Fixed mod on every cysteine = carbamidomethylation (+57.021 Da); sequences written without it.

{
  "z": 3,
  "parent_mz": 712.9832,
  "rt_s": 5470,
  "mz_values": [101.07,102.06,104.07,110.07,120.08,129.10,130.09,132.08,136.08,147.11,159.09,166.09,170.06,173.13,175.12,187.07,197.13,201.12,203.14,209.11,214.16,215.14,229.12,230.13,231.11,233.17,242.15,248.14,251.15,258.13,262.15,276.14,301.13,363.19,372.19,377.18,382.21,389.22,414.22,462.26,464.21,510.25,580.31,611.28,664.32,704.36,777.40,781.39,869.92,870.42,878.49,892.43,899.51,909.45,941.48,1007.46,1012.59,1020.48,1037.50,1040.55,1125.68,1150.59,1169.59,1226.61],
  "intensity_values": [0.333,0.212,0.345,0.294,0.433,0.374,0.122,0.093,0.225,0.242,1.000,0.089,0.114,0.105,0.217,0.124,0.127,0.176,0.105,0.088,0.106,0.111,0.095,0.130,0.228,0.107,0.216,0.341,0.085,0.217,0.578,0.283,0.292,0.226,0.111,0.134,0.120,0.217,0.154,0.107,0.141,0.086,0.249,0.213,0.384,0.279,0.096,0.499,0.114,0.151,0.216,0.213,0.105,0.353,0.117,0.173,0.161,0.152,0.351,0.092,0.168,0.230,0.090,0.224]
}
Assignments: 147.11 y1 +K, 363.19 y3 +TD, 462.26 y4 +V, 664.32 y6 +SD, 777.40 y7 +I, 892.43 y8 +D, 1007.46 y9 +D, 242.15 b2 +QL, 129.10 y1-H2O, 130.09 y1-NH3, 382.21 b4-H2O, 101.07 a1, 214.16 a2, 102.06 imm E, 159.09 imm W
What it could be:
1) QLSAWGEDNEDDISDVTDK	0.90
Modifications: none; Molecular formula: C88H133N23O39; Monoisotopic mass: 2135.9131 Da; Precursor mass error: +6.9 ppm; Intensity explained: 29%; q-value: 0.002; Measured neutral mass: 2135.928 Da
Probable second peptide in the scan: QFIQQGLFSDSR, charge 2, m/z 713.36; its peaks: 175.12 y1, 262.15 y2, 276.14 b2, 377.18 y3, 389.22 b3, 464.21 y4, 611.28 y5, 781.39 y7, 909.45 y8, 1037.50 y9, 1150.59 y10

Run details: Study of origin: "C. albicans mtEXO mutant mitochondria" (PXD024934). Sample from Candida albicans. Conditions of this sample: material: isolated mitochondria; extract: FASP trypsin digest. Cleavage enzyme: trypsin. Acquisition: HCD on LTQ Orbitrap Elite.